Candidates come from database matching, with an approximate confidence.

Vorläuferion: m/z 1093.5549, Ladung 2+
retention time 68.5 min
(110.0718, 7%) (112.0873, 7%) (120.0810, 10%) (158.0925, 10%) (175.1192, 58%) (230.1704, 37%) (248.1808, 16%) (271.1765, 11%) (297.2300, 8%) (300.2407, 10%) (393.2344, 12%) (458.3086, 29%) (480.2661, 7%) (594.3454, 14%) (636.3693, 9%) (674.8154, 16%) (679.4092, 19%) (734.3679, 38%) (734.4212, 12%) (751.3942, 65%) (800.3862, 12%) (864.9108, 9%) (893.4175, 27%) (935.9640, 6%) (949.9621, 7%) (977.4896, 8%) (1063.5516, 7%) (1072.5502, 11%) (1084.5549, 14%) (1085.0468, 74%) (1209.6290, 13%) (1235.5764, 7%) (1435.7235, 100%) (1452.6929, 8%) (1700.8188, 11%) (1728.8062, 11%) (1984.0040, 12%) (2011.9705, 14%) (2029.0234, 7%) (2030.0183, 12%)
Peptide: (+229.16)-YSRDPEFQAEFEGLLR (99%)
PTMs: a TMT 6/10/11-plex tag on the N-terminus
Chemical formula: C96[13C]4H149N24[15N]O30
Theoretical neutral mass: 2185.1007 Da
Precursor error: -2.5 ppm
Intensity explained: 78%
Cleavages seen: 11 of 15
Species: Synechococcus elongatus
Peak assignments: 112.0873 immonium R-NH3 | 120.0810 immonium F | 158.0925 y1-NH3 | 175.1192 y1 | 230.1704 cleaved tag | 271.1765 y2-NH3 | 393.2344 b1 | 458.3086 y4 | 480.2661 b2 | 636.3693 b3 | 734.3679 b4-NH3 | 734.4212 y6 | 751.3942 b4 | 800.3862 b11++ | 864.9108 b12++ | 893.4175 b13++ | 949.9621 b14++ | 977.4896 b6 | 1084.5549 precursor-H2O++ | 1085.0468 precursor-NH3++ | 1209.6290 y10 | 1435.7235 y12 | 1452.6929 b10 | 1700.8188 a12 | 1728.8062 b12

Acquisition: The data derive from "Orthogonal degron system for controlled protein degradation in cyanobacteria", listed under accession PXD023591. The sample is from Synechococcus elongatus PCC 7942 = FACHB-805. Sample conditions: strain: PCC 7942; method: TMT labelling, nanoLC-MS/MS Q Exactive HF-X, HCD DDA; mixed conditions: uninduced, 2 h induced, 4 h induced degron system (3 replicates each). Cleaved with trypsin.